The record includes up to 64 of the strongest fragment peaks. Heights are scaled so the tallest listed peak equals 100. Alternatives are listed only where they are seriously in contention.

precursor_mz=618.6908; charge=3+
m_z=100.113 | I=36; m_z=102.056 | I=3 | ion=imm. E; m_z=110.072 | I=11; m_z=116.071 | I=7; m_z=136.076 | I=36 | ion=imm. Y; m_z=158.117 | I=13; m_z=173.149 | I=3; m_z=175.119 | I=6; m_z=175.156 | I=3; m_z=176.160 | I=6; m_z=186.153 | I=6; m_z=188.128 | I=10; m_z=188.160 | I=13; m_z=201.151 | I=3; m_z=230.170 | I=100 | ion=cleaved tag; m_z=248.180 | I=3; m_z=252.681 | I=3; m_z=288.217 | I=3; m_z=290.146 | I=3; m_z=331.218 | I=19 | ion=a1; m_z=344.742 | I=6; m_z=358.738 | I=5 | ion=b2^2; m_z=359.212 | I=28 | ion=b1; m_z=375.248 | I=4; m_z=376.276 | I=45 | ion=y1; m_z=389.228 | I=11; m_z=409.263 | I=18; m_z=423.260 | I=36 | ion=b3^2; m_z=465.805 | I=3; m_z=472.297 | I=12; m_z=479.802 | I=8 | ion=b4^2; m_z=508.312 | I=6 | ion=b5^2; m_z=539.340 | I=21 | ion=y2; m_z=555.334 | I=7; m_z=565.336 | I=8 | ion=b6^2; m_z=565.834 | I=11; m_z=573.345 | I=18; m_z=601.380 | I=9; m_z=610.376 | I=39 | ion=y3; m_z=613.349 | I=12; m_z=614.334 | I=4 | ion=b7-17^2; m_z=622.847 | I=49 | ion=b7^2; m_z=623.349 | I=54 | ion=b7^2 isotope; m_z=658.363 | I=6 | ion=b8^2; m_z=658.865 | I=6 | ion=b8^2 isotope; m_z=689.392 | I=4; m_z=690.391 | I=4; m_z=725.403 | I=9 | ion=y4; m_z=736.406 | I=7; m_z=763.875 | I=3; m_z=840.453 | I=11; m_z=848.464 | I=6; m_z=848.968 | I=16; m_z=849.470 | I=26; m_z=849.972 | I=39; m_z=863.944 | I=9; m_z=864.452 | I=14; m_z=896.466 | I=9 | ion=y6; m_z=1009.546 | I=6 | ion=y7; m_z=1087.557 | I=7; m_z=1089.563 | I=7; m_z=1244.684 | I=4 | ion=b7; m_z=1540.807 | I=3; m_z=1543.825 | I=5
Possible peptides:
#1 (tmt)-EK(tmt)ELGNDAYK(tmt) [0.99]
Modifications: a TMT 6/10/11-plex tag on the N-terminus, a TMT 6/10/11-plex tag on K2 and a TMT 6/10/11-plex tag on K10
Molecular formula: C74[13C]12H139N16[15N]3O25
Precursor mass error: +0.1 ppm
Cleavages seen: 9 of 9
Taxon: Mus musculus
Measured neutral mass: 1853.051 Da
Order taken from the database: none

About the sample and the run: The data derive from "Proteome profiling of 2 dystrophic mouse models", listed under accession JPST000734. The sample under study is from Mus musculus. Recorded for this sample: strain: C57BL/6 background; material: tibialis anterior muscle; health: mixed: healthy and Duchenne muscular dystrophy models; multiplexed genotypes: wild type, mdx, mdx52 (3 mice each); fraction: IEF fraction 56. Protease for the digest: trypsin. Note that the data were acquired on Q Exactive with HCD fragmentation.